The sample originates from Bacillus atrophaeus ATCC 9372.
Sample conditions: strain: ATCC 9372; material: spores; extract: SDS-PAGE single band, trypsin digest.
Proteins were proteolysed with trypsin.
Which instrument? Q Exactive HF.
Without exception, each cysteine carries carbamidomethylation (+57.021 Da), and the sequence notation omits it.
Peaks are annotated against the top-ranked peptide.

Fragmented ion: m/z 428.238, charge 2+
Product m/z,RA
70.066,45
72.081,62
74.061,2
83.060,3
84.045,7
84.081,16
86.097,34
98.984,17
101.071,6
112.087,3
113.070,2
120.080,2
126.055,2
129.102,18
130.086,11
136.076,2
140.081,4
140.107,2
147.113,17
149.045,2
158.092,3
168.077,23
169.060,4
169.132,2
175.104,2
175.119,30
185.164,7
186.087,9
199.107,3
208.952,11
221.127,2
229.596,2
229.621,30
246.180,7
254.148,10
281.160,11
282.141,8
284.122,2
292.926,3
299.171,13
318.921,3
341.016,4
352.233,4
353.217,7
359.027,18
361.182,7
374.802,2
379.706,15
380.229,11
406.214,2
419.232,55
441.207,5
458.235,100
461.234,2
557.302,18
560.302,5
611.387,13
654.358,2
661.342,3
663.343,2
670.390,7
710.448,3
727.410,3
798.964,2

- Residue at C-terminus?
  Arginine [R].

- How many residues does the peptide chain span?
  8 residues in total.

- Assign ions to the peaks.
  175.119 (y1 +R), 361.182 (y3 +AD), 458.235 (y4 +P), 229.621 (y4^2), 557.302 (y5 +V), 670.390 (y6 +I), 727.410 (y7 +G), 186.087 (b2 +QG), 299.171 (b3 +I), 441.207 (y4-NH3), 168.077 (b2-H2O), 169.060 (b2-NH3), 281.160 (b3-H2O), 282.141 (b3-NH3), 380.229 (b4-H2O), 663.343 (b7-H2O), 101.071 (a1), 158.092 (a2), 419.232 (parent-H2O^2), 284.122 (int(PAD)), 70.066 (immonium P), 72.081 (immonium V), 84.045 (immonium Q-NH3), 86.097 (immonium L/I), 112.087 (immonium R-NH3)

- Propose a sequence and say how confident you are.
  QGIVPADR
Confidence: 99%
Not ruled out: none in contention

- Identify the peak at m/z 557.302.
  The peak at m/z 557.302 is the ion y5, which here means the last 5 residues (VPADR), charge 1+.

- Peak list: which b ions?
  b2 and b3.